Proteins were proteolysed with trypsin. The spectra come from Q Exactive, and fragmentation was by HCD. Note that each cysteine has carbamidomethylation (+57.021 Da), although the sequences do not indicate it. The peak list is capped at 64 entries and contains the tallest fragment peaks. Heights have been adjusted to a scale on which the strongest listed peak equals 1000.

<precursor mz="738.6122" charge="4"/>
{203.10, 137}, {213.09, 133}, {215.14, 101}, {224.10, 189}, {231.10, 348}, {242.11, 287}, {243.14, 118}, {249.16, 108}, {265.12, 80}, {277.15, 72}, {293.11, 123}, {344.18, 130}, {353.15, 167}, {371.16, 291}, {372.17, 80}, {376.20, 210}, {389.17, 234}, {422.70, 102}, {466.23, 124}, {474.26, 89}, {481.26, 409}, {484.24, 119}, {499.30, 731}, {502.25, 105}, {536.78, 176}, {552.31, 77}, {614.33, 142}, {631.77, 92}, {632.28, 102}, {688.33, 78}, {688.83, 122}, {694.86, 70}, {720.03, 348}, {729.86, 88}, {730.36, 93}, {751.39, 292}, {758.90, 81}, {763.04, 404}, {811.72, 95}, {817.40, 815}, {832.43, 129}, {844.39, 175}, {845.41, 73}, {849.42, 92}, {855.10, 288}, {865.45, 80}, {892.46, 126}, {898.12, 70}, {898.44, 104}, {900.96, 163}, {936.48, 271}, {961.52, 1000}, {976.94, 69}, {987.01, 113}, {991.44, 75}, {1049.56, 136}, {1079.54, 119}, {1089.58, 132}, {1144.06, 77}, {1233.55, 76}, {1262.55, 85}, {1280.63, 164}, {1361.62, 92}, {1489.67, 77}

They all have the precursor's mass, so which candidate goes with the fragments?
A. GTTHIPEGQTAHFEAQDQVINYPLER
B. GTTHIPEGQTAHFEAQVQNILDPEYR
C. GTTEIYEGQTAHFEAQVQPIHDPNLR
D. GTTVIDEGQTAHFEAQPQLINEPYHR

Result: C, GTTEIYEGQTAHFEAQVQPIHDPNLR.

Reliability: very high
Peak annotations:
499.30	y4
614.33	y5
751.39	y6
376.20	y6 2+
961.52	y8
481.26	y8 2+
1089.58	y9
758.90	y13 2+
832.43	y14 2+
900.96	y15 2+
936.48	y16 2+
987.01	y17 2+
1079.54	y19 2+
720.03	y19 3+
1144.06	y20 2+
763.04	y20 3+
817.40	y21 3+
855.10	y22 3+
389.17	b4
502.25	b5
536.78	y9-NH3 2+
242.11	b3-H2O
371.16	b4-H2O
484.24	b5-H2O
474.26	a5
203.10	internal-TT
213.09	internal-DP
215.14	internal-EI-CO
231.10	internal-TE
243.14	internal-EI
249.16	internal-IY-CO
265.12	internal-YE-CO
277.15	internal-IY
293.11	internal-YE
344.18	internal-TEI